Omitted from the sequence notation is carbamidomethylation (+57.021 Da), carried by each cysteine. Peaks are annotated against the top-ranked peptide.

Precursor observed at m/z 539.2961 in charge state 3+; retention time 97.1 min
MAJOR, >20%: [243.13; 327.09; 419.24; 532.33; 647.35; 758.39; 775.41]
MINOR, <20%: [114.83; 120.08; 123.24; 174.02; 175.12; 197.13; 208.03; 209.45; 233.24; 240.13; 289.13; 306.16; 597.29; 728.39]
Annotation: y1 +R = 175.12 | y2 +M = 306.16 | y3 +I = 419.24 | y4 +L = 532.33 | y5 +D = 647.35 | y6 +Q = 775.41 | b6 = 728.39 | y2-NH3 = 289.13 | y6-NH3 = 758.39 | b2-H2O = 240.13 | internal LE = 243.13
Ranking:
* EKDLLEIQDLIMR - confident
Modified residues: none
Chemical formula: C70H122N18O23S
Theoretical neutral mass: 1614.8651 Da
Matched intensity: 64%
Backbone bonds with an ion: 7 of 12
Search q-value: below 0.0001

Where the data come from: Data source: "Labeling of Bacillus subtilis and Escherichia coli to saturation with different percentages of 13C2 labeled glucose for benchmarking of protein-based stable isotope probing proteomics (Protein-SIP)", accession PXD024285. Species listed for the study: Escherichia coli and Bacillus subtilis subsp. subtilis 6051-HGW. Experimental condition: strain: ATCC 6051; material: cells; medium: Bacillus minimal medium with glucose; treatment: glucose-2-13C labeling; dose: 0% 13C2 glucose (natural abundance). Digest: trypsin. Spectra from Q Exactive Plus, fragmentation method HCD.